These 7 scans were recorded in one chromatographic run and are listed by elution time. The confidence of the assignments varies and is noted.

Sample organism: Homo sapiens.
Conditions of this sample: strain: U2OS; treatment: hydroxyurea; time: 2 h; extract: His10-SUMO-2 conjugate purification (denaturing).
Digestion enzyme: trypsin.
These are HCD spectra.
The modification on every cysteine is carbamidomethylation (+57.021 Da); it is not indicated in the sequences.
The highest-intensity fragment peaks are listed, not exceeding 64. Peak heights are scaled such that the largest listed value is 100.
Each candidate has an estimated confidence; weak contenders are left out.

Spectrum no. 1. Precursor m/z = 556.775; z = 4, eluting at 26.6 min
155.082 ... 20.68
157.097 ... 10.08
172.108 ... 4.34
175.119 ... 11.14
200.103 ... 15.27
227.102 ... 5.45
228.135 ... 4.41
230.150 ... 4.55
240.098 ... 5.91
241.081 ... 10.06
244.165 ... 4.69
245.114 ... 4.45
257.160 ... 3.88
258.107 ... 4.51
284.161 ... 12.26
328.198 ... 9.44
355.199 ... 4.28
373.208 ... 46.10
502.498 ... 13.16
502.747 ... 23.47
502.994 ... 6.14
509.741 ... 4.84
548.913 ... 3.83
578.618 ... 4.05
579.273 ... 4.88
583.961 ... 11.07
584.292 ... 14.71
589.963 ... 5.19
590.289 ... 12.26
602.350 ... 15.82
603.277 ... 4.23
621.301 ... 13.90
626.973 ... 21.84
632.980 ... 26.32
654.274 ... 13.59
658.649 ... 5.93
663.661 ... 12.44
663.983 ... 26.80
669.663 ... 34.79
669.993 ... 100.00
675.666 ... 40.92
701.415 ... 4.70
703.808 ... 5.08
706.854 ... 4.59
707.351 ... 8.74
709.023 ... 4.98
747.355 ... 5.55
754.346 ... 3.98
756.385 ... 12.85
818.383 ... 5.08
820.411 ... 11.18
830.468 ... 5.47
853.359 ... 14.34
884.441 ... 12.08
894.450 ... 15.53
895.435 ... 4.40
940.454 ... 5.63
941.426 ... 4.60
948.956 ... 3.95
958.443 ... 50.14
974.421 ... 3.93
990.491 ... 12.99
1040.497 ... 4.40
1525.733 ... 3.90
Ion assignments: 172.11 [a2], 200.10 [b2], 355.20 [y3-H2O], 373.21 [y3], 589.96 [y14+++], 602.35 [y5], 632.98 [y15+++], 675.67 [y16+++], 701.42 [y6], 706.85 [y11++], 756.39 [y12++], 820.41 [y13++], 830.47 [y7], 884.44 [y14++], 940.45 [y15-NH3++], 948.96 [y15++], 990.49 [y8]
Suggested sequence: (carb)-GVQEQQVRHECEVTKPEK
Match probability: 99%
Calculated monoisotopic mass: 2223.0702 Da; Share of listed intensity explained: 29%; Bonds covered: 11 of 17

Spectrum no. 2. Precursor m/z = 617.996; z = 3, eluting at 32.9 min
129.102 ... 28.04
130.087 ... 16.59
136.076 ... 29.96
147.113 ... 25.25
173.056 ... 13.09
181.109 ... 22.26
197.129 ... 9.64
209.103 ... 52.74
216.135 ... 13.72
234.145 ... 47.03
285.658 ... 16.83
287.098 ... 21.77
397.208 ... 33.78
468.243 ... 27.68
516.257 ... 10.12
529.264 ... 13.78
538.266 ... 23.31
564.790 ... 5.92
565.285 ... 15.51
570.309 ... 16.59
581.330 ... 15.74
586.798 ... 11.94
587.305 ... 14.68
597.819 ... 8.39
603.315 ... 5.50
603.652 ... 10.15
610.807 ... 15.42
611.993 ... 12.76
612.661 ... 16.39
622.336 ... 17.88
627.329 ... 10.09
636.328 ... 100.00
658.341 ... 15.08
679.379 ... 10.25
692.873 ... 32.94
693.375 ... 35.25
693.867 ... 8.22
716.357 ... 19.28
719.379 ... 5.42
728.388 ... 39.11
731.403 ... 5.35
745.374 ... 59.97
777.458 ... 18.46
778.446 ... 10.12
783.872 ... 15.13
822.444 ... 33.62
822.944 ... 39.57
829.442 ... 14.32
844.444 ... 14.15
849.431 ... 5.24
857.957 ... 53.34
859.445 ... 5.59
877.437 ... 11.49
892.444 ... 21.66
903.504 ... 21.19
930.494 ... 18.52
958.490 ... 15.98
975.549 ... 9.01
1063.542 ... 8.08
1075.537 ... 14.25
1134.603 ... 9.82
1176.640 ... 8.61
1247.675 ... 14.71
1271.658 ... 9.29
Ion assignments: 129.10 [y1-H2O], 130.09 [y1-NH3], 136.08 [imm Y], 147.11 [y1], 181.11 [a2], 197.13 [internal-PV], 209.10 [b2], 216.14 [y2-H2O], 234.15 [y2], 397.21 [y3], 468.24 [y4], 529.26 [b11-H2O++], 538.27 [b11++], 565.29 [b5], 581.33 [y5], 586.80 [b12++], 587.31 [y12-NH3++], 611.99 [precursor-H2O+++], 627.33 [b13-H2O++], 636.33 [b13++], 692.87 [b14++], 693.38 [b14++ iso1], 719.38 [b15-H2O++], 728.39 [b15++], 777.46 [y7], 822.44 [y16++], 822.94 [y16++ iso1], 844.44 [b17-H2O++], 849.43 [y17-NH3++], 857.96 [y17++], 877.44 [b9], 975.55 [y9], 1075.54 [b11], 1271.66 [b13]
Suggested sequence: HAAERPGGTPTPVIAYSK
Match probability: 99%
Calculated monoisotopic mass: 1850.9639 Da; Share of listed intensity explained: 66%; Bonds covered: 11 of 17

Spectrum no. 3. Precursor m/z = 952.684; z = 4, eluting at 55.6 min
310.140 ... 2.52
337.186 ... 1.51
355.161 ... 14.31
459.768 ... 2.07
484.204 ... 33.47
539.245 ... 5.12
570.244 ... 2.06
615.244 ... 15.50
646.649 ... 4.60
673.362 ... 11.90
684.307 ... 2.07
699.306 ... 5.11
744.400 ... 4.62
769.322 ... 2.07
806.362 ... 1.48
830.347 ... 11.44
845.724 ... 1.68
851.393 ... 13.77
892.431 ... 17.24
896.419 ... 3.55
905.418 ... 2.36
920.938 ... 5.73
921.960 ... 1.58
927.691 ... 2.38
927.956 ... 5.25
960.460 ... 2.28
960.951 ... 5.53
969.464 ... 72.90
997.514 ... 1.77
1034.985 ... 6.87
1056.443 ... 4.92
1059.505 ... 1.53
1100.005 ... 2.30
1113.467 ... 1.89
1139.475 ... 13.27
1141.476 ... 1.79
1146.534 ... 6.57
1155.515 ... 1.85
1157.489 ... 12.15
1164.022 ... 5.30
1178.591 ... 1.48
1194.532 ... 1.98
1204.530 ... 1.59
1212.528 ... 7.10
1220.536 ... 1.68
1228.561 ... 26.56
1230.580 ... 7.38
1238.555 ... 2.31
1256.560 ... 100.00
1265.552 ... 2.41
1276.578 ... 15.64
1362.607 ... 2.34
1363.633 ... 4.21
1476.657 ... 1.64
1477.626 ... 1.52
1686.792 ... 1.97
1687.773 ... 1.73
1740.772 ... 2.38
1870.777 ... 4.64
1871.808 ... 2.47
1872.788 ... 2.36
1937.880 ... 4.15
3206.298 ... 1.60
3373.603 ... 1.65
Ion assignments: 337.19 [y6++], 355.16 [internal-PQE], 484.20 [internal-PQEE], 570.24 [b10-H2O++], 615.24 [internal-PQEEM], 646.65 [y19+++], 673.36 [y6], 699.31 [b6], 744.40 [y7], 830.35 [b7], 851.39 [y24+++], 892.43 [y17++], 920.94 [y18++], 960.46 [y19-H2O++], 960.95 [y19-NH3++], 969.46 [y19++], 1034.99 [y20++], 1056.44 [b9], 1059.51 [y10], 1139.48 [b10-H2O], 1146.53 [y11], 1155.52 [y22-NH3++], 1157.49 [b10], 1164.02 [y22++], 1228.56 [a11], 1238.56 [b11-H2O], 1256.56 [b11], 1276.58 [y24++], 1362.61 [y13], 1476.66 [y14], 1686.79 [y16]
Suggested sequence: (pyro)-QSQESRMPETVPQEEMPGPPLNSESGEEAPTGRDK
Match probability: 99%
Calculated monoisotopic mass: 3806.7000 Da; Share of listed intensity explained: 82%; Bonds covered: 17 of 34

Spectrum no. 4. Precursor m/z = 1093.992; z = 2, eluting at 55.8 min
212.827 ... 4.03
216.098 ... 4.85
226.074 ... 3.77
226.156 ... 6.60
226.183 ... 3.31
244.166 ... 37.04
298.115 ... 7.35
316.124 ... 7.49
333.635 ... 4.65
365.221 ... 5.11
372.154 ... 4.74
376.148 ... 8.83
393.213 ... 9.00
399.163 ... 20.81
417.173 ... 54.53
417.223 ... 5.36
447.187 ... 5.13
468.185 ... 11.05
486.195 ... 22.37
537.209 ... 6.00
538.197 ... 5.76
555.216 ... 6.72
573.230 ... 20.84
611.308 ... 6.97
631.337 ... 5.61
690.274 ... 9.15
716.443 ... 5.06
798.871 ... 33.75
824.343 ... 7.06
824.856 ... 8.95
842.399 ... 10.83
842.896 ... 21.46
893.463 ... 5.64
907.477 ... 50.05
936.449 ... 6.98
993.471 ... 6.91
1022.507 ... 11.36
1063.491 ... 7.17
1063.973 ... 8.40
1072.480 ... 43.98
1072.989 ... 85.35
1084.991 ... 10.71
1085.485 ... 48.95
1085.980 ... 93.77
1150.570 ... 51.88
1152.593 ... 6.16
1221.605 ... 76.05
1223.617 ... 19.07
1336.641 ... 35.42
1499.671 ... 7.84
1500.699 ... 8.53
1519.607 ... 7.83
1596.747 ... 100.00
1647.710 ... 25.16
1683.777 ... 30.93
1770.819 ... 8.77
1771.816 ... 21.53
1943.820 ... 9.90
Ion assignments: 216.10 [internal-TN], 226.16 [y2-H2O], 244.17 [y2], 298.12 [b3-H2O], 316.12 [b3], 376.15 [internal-PYD], 399.16 [b4-H2O], 417.17 [b4], 447.19 [internal-PYDA], 486.20 [b5-H2O], 573.23 [b6-H2O], 611.31 [y11++], 631.34 [y5], 798.87 [y14++], 842.40 [y15++], 842.90 [y15++ iso1], 907.48 [y7], 936.45 [y17++], 993.47 [y18++], 1022.51 [y8], 1084.99 [precursor-H2O++], 1085.49 [precursor-NH3++], 1085.98 [precursor-NH3++ iso1], 1150.57 [y10], 1221.61 [y11], 1336.64 [y12], 1499.67 [y13], 1596.75 [y14], 1683.78 [y15], 1770.82 [y16], 1943.82 [b18]
Suggested sequence: (carb)-GTNTSSPYDAGADYLRACPK
Match probability: 99%
Calculated monoisotopic mass: 2185.9698 Da; Share of listed intensity explained: 71%; Bonds covered: 13 of 19

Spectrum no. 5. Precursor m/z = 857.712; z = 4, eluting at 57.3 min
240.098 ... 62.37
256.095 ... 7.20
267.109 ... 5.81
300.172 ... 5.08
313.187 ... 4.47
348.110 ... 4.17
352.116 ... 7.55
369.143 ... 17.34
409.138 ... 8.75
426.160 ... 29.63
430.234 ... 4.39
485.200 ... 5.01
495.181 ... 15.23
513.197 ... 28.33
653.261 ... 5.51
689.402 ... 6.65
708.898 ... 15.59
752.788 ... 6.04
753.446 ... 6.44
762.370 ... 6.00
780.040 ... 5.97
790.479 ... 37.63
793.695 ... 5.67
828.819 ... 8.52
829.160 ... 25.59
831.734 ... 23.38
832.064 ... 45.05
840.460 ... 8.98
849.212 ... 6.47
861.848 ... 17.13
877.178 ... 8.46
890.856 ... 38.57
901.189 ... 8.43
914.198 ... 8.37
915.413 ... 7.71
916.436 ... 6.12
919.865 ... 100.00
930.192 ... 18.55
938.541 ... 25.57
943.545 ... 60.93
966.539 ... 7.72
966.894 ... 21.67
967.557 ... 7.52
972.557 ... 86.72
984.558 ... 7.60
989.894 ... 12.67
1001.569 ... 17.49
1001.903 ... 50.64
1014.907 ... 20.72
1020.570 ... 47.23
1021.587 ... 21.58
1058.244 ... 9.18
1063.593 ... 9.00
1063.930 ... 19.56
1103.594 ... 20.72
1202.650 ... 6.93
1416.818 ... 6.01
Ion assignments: 240.10 [b2], 352.12 [b3-NH3], 369.14 [b3], 409.14 [b4-NH3], 426.16 [b4], 485.20 [a5], 495.18 [b5-H2O], 513.20 [b5], 653.26 [b7-H2O], 752.79 [y19+++], 790.48 [y20+++], 828.82 [y21+++], 861.85 [y22+++], 890.86 [y23+++], 919.87 [y24+++], 943.55 [y25+++], 972.56 [y26+++], 1001.57 [y27+++], 1001.90 [y27+++ iso1], 1020.57 [y28+++], 1063.59 [y29+++], 1063.93 [y29+++ iso1]
Suggested sequence: (pyro)-QQEGSSASSVDLGQMFINNRRGKPLILSRKK
Match probability: 90%
Calculated monoisotopic mass: 3426.8154 Da; Share of listed intensity explained: 62%; Bonds covered: 11 of 30

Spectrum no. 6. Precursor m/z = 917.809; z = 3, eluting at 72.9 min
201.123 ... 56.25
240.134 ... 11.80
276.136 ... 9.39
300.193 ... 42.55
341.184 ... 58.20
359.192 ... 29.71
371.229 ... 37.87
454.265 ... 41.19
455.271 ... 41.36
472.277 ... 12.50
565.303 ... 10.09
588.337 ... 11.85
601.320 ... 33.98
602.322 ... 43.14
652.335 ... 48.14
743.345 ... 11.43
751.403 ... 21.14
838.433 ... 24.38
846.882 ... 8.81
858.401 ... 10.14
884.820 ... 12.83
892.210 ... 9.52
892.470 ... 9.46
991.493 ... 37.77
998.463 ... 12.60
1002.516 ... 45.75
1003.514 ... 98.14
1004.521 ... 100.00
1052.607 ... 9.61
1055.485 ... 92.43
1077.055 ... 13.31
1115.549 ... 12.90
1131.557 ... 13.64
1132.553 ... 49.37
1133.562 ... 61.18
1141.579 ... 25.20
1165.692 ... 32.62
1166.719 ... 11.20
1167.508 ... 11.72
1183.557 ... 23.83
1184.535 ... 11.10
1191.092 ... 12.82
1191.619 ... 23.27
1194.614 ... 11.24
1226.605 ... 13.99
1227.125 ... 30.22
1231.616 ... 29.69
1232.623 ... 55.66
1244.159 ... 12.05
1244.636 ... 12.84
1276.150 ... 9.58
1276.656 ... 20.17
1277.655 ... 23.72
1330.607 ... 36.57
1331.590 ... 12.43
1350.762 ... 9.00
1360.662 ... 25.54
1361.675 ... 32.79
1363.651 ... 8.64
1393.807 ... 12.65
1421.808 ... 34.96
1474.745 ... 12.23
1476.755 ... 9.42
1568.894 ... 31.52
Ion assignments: 201.12 [b2], 276.14 [internal-GAF], 300.19 [b3], 371.23 [b4], 565.30 [y5], 588.34 [y6-CH4SO], 652.34 [y6], 751.40 [y7], 838.43 [y8], 991.49 [y10-CH4SO], 998.46 [y9], 1052.61 [b10], 1055.49 [y10], 1077.06 [y20++], 1132.55 [y21-H2O++], 1141.58 [y21++], 1165.69 [b11], 1183.56 [y11], 1191.09 [y22++], 1194.61 [y23-CH4SO++], 1226.61 [y23++], 1244.16 [y24-CH4SO++], 1276.15 [y24++], 1276.66 [y24++ iso1], 1330.61 [y12], 1350.76 [b13], 1393.81 [a14], 1421.81 [b14], 1568.89 [b15]
Suggested sequence: SIVAVEPRSLIQGAFQGCSVSGM(ox)TLK
Match probability: 99%
Calculated monoisotopic mass: 2750.4095 Da; Share of listed intensity explained: 44%; Bonds covered: 16 of 25

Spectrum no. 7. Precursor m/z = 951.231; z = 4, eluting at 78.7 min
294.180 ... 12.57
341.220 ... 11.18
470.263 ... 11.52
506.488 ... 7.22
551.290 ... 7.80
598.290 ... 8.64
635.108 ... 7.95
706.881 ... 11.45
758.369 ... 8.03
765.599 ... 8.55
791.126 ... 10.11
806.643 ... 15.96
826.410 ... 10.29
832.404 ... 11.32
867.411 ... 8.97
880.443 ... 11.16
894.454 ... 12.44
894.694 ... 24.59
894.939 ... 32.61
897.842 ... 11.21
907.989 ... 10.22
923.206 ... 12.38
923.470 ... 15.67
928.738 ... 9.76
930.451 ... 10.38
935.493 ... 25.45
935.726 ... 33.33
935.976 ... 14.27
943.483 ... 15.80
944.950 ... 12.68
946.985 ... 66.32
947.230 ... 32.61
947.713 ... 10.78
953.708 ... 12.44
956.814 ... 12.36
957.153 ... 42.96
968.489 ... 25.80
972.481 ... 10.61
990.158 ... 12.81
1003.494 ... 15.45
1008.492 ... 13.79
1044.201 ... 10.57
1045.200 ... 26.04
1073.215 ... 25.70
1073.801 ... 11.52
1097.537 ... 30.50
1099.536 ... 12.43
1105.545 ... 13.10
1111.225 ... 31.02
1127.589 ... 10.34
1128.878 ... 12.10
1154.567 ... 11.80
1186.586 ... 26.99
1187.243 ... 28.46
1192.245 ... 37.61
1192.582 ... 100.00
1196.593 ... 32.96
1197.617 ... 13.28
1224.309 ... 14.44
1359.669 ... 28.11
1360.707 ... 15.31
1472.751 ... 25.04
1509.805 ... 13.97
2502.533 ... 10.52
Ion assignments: 294.18 [y2], 341.22 [b3], 470.26 [b4], 598.29 [internal-PREAGS], 956.81 [y24+++], 957.15 [y24+++ iso1], 968.49 [y7], 1044.20 [y26+++], 1073.22 [y27+++], 1097.54 [y8], 1111.23 [y28+++], 1192.25 [y30+++], 1192.58 [y30+++ iso1], 1196.59 [y9], 1359.67 [y10], 1472.75 [y11]
Suggested sequence: LLNENSYVPREAGSQKDENLALYVENQFREFK with an M+1 precursor
Match probability: 75%
Other possibilities: LLNENSYVPREAGSQKDEN(deam)LALYVENQFREFK, 10%; something else, 15%